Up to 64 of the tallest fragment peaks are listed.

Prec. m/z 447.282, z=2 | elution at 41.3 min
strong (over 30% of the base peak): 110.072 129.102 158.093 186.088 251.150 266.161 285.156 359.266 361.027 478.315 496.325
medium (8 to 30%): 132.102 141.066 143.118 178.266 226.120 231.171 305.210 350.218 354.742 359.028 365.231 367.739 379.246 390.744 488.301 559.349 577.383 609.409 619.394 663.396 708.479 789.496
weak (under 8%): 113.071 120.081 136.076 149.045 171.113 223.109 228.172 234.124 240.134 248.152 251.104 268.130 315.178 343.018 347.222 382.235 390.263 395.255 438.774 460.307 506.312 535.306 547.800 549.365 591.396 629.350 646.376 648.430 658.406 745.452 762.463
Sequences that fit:
1. NAVLHKVL [99%]
Modifications: none | Formula: C41H72N12O10 | Calculated mass: 892.5494 Da | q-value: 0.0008 | Precursor neutral mass: 892.549 Da | Stretches of unproven order: none
Assigned peaks:
y(1) +L	132.102
y(2) +V	231.171
y(3) +K	359.266
y(4) +H	496.325
y(5) +L	609.409
y(5)++	305.210
y(6) +V	708.479
y(6)++	354.742
y(7)++ +A	390.263
b(2) +NA	186.088
b(3) +V	285.156
b(5) +LH	535.306
b(6) +K	663.396
b(7) +V	762.463
y(4)-H2O	478.315
b(3)-NH3	268.130
a(2)	158.093
p-NH3++	438.774
AV-CO internal	143.118
AV internal	171.113
KV internal	228.172
LH internal	251.150
HK internal	266.161
VLH internal	350.218
HKV internal	365.231
LHK internal	379.246
imm. H	110.072

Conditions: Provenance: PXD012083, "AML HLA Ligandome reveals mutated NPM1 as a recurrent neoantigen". Sample source (organism): Homo sapiens. Cell lysis, HLA class I capture with W6/32 or HLA-DR capture with L243 on Protein A Sepharose, acetic acid elution, MWCO filtration, C18 StageTip desalting; nanoLC-MS/MS on in-house C18 columns, Orbitrap Elite (patients) or Fusion Lumos (cell lines). Conditions of this sample: clinical group: acute myeloid leukemia; extract: HLA-bound peptides (immunoprecipitation). Digestion protocol: none (no protease). Fragmentation by HCD.